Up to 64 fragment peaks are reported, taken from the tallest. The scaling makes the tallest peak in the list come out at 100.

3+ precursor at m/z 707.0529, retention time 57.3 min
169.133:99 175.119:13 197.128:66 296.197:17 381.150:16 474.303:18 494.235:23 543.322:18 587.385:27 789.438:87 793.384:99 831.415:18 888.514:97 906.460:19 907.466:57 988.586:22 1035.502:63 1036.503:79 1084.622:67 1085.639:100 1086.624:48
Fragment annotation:
- y(1), 175.119
- y(4), 474.303
- y(5), 587.385
- y(7), 789.438
- y(8), 888.514
- y(10), 1084.622
- b(4), 381.150
- b(5), 494.235
- b(8), 793.384
- b(9), 906.460
- b(10), 1035.502
- internal PV-CO, 169.133
- internal PV, 197.128
- internal PVV, 296.197
- b(10) M+1, 1036.503
Potential peptides:
- DAHGILDALEPVVSDIVVTR	99%
Modified residues: none
Formula: C93H155N25O31
Precursor mass error: +2.3 ppm
Explained intensity: 75%
Bonds covered: 10 of 19
Protein: Dihydrofolate synthase/folylpolyglutamate synthase (RAM_34460, A0A9R0P337)
Residues: 454-473
Protein's organism: Amycolatopsis mediterranei
Neutral mass: 2118.137 Da
Stretches of unproven order: D1-G4, L6-A8, P11-V12, S14-D15, V17-T19

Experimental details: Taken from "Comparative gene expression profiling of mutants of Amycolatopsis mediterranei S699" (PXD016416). The biological source of the sample is Amycolatopsis mediterranei S699. Sample conditions: material: cells. The sample was digested using trypsin. Run on Q Exactive.